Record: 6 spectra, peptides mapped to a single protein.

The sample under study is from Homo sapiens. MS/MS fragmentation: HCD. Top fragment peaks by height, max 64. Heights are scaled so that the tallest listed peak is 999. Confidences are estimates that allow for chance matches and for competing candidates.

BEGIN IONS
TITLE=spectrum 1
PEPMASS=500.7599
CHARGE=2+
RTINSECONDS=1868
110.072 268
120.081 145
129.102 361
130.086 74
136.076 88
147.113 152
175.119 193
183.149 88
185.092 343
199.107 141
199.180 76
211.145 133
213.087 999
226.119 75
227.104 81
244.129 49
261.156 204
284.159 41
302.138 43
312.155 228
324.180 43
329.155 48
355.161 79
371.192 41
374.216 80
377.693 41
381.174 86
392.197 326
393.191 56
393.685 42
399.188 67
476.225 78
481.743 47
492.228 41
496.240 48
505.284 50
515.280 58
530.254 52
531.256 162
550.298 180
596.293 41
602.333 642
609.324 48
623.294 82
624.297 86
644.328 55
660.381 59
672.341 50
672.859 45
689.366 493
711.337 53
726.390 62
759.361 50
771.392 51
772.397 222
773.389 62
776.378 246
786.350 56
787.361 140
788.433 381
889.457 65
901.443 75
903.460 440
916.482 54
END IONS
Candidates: {"PDVSPIMNK": 0.99}
Peak annotations:
- 213.09: b2
- 602.33: y5
- 689.37: y6
- 903.46: y8
- 788.43: y7
- 129.10: y1-H2O
- 185.09: a2
- 392.20: y3
- 312.16: b3
- 261.16: y2
- 147.11: y1
- 211.15: int. PI
- 183.15: int. PI-CO
- 381.17: b4-H2O
- 130.09: y1-NH3
- 399.19: b4
- 505.28: y4
- 672.34: y6-NH3
- 244.13: y2-NH3
- 496.24: b5
- 609.32: b6
- 371.19: a4
- 284.16: a3

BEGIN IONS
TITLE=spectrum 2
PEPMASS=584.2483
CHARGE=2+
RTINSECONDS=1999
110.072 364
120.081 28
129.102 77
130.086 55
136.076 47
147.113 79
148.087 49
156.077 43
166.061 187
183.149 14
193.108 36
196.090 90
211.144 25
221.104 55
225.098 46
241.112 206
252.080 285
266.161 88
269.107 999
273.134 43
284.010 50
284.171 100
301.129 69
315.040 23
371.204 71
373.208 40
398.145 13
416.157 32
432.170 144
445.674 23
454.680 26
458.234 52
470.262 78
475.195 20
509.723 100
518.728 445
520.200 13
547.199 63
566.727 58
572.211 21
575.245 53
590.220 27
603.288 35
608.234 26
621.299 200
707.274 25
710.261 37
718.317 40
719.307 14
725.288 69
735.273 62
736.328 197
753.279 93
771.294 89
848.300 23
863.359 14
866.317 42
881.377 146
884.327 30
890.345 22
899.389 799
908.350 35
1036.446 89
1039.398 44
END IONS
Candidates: {"MHYDYSSHK": 0.99}
Peak annotations:
- 269.11: b2
- 899.39: y7
- 518.73: y8++
- 110.07: imm. H
- 241.11: a2
- 621.30: y5
- 736.33: y6
- 881.38: y7-H2O
- 432.17: b3
- 284.17: y2
- 509.72: y8-H2O++
- 1036.45: y8
- 266.16: y2-H2O
- 147.11: y1
- 129.10: y1-H2O
- 371.20: y3
- 301.13: int. HY
- 547.20: b4
- 130.09: y1-NH3
- 575.25: p-H2O++
- 458.23: y4
- 136.08: imm. Y
- 225.10: int. SH
- 273.13: int. HY-CO
- 866.32: b7-H2O
- 718.32: y6-H2O
- 710.26: b5
- 603.29: y5-H2O
- 416.16: int. HYD
- 884.33: b7
- 475.20: int. YSSH

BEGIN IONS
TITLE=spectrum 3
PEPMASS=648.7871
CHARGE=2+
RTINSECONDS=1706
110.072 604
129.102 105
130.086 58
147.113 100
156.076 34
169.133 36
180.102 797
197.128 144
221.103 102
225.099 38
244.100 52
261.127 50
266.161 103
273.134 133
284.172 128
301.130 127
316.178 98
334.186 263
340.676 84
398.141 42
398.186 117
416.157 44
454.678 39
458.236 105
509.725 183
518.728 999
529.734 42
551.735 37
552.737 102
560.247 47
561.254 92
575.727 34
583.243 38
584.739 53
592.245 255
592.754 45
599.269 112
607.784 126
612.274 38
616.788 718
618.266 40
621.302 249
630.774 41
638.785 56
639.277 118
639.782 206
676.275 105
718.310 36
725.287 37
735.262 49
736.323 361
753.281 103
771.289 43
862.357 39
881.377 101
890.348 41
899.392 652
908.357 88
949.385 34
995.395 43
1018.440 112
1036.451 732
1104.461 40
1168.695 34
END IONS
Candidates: {"LM[Oxidation]HYDYSSHK": 0.99}
Peak annotations:
- 518.73: y8++
- 1036.45: y8
- 616.79: p-CH4SO++
- 899.39: y7
- 110.07: imm. H
- 736.32: y6
- 334.19: b3-CH4SO
- 592.25: y9++
- 621.30: y5
- 639.78: p-H2O++
- 509.73: y8-H2O++
- 197.13: b2-CH4SO
- 273.13: int. HY-CO
- 284.17: y2
- 301.13: int. HY
- 398.19: b3
- 1018.44: y8-H2O
- 129.10: y1-H2O
- 676.28: b5
- 458.24: y4
- 266.16: y2-H2O
- 881.38: y7-H2O
- 147.11: y1
- 561.25: b4
- 908.36: b7-H2O
- 130.09: y1-NH3
- 261.13: b2
- 560.25: y9-CH4SO++
- 416.16: int. HYD
- 995.40: b8-H2O
- 612.27: b5-CH4SO
- 225.10: int. SH
- 583.24: y9-H2O++
- 718.31: y6-H2O

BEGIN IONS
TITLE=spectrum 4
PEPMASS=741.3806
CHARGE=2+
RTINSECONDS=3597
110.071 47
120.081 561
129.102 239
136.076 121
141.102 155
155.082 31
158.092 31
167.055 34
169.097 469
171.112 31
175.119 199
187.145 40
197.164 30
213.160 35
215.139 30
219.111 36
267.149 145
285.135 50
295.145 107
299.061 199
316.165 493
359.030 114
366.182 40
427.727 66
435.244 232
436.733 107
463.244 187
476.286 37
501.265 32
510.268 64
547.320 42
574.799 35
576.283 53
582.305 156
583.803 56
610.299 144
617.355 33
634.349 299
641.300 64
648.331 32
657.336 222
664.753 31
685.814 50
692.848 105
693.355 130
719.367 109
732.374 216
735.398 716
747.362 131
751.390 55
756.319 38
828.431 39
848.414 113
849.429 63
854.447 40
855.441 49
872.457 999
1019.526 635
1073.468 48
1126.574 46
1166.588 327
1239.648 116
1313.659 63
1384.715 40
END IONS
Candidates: {"PAFFFHTSATVTR": 0.99}
Peak annotations:
- 872.46: y8
- 735.40: y7
- 1019.53: y9
- 120.08: imm. F
- 316.17: b3
- 169.10: b2
- 1166.59: y10
- 634.35: y6
- 657.34: y11++
- 732.37: p-H2O++
- 175.12: y1
- 582.31: a5
- 141.10: a2
- 267.15: int. FF-CO
- 610.30: b5
- 747.36: b6
- 693.36: y12++ 13C
- 848.41: b7
- 719.37: a6
- 295.15: int. FF
- 436.73: y8++
- 692.85: y12++
- 427.73: y8-H2O++
- 510.27: y9++
- 1313.66: y11
- 583.80: y10++
- 285.14: int. FH
- 855.44: y8-NH3
- 110.07: imm. H
- 547.32: y5
- 854.45: y8-H2O
- 1384.72: y12
- 366.18: int. AFF
- 476.29: y4
- 219.11: int. AF
- 574.80: y10-H2O++
- 648.33: y11-H2O++
- 501.27: y9-H2O++
- 158.09: y1-NH3

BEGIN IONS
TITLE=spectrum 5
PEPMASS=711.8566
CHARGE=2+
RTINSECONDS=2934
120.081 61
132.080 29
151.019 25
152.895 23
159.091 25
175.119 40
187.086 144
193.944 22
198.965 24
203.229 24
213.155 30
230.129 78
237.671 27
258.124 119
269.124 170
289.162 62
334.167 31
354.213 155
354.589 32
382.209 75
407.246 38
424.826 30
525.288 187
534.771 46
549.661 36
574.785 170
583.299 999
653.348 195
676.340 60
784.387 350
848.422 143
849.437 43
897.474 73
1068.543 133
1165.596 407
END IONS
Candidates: {"AWPGNIMQHVNR": 0.99}
Peak annotations:
- 583.30: y10++
- 1165.60: y10
- 784.39: y6
- 653.35: y5
- 525.29: y4
- 269.12: int. PGN
- 574.79: y10-NH3++
- 1068.54: y9
- 258.12: b2
- 230.13: a2
- 382.21: int. PGNI
- 897.47: y7
- 289.16: y2
- 676.34: y11++
- 534.77: y9++
- 175.12: y1
- 159.09: imm. W

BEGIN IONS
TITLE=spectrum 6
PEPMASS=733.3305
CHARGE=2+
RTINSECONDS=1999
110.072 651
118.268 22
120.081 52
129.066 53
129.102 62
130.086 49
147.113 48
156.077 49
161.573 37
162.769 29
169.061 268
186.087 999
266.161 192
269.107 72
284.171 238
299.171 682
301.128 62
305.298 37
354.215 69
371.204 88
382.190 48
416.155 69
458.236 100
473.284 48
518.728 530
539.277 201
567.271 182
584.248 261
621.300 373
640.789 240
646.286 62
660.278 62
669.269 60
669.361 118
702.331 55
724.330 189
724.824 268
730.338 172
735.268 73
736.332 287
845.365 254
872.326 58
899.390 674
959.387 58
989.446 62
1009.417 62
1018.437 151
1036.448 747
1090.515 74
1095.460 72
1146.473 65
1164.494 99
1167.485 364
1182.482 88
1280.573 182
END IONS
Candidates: {"GQLMHYDYSSHK": 0.99}
Peak annotations:
- 186.09: b2
- 1036.45: y8
- 299.17: b3
- 899.39: y7
- 110.07: imm. H
- 518.73: y8++
- 621.30: y5
- 1167.49: y9
- 736.33: y6
- 724.82: p-NH3++
- 169.06: b2-NH3
- 584.25: y9++
- 845.37: b7
- 640.79: y10++
- 284.17: y2
- 539.28: a5
- 266.16: y2-H2O
- 724.33: p-H2O++
- 567.27: b5
- 1280.57: y10
- 730.34: b6
- 1018.44: y8-H2O
- 458.24: y4
- 1182.48: b10
- 371.20: y3
- 269.11: int. MH
- 1095.46: b9
- 416.16: int. HYD
- 129.10: y1-H2O
- 660.28: b11++
- 301.13: int. HY
- 130.09: y1-NH3
- 147.11: y1
- 382.19: int. LMH

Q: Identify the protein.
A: Alpha-N-acetylneuraminate alpha-2,8-sialyltransferase ST8SIA3 (ST8SIA3, O43173).

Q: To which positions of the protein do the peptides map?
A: GQLMHYDYSSHK (124-135), LMHYDYSSHK (126-135), MHYDYSSHK (127-135), PDVSPIMNK (149-157), PAFFFHTSATVTR (246-258), AWPGNIMQHVNR (276-287).

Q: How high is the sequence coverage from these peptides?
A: 12% (46 of 380 residues).